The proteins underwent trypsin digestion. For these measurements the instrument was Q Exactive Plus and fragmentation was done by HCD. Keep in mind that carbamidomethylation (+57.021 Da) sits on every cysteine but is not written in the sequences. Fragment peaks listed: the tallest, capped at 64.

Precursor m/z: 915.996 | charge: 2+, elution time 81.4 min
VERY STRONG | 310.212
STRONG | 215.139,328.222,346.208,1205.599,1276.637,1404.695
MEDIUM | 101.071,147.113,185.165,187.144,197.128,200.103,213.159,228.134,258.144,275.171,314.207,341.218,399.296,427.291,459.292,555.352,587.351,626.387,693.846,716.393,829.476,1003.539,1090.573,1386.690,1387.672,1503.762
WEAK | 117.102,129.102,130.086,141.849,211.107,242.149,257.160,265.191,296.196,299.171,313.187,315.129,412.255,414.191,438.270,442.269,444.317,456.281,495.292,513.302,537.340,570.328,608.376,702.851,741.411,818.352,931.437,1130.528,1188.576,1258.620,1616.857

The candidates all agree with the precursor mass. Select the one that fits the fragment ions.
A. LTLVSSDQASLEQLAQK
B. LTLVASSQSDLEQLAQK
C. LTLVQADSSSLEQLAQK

Select C (LTLVQADSSSLEQLAQK). Series b and y, matched ions: 14 for A, 14 for B and 21 for C.

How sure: 0.99
Explained peaks: y1 +K at 147.113, y2 +Q at 275.171, y3 +A at 346.208, y4 +L at 459.292, y5 +Q at 587.351, y6 +E at 716.393, y7 +L at 829.476, y9 +SS at 1003.539, y10 +S at 1090.573, y11 +D at 1205.599, y12 +A at 1276.637, y13 +Q at 1404.695, y13++ at 702.851, y14 +V at 1503.762, y15 +L at 1616.857, b2 +LT at 215.139, b3 +L at 328.222, b4 +V at 427.291, b5 +Q at 555.352, b6 +A at 626.387, b7 +D at 741.411, y1-H2O at 129.102, y1-NH3 at 130.086, y2-H2O at 257.160, y2-NH3 at 258.144, y4-NH3 at 442.269, y5-NH3 at 570.328, y11-NH3 at 1188.576, y12-H2O at 1258.620, y13-H2O at 1386.690, y13-NH3 at 1387.672, y13-H2O++ at 693.846, b2-H2O at 197.128, b3-H2O at 310.212, b5-H2O at 537.340, b6-H2O at 608.376, a2 at 187.144, a4 at 399.296, int LV-CO at 185.165, int QA at 200.103, int LV at 213.159, int VQ at 228.134, int QL at 242.149, int TLV-H2O at 296.196, int VQA at 299.171, int QLA at 313.187, int TLV at 314.207, int QAD at 315.129, int LVQ at 341.218, int LVQA at 412.255, immonium Q at 101.071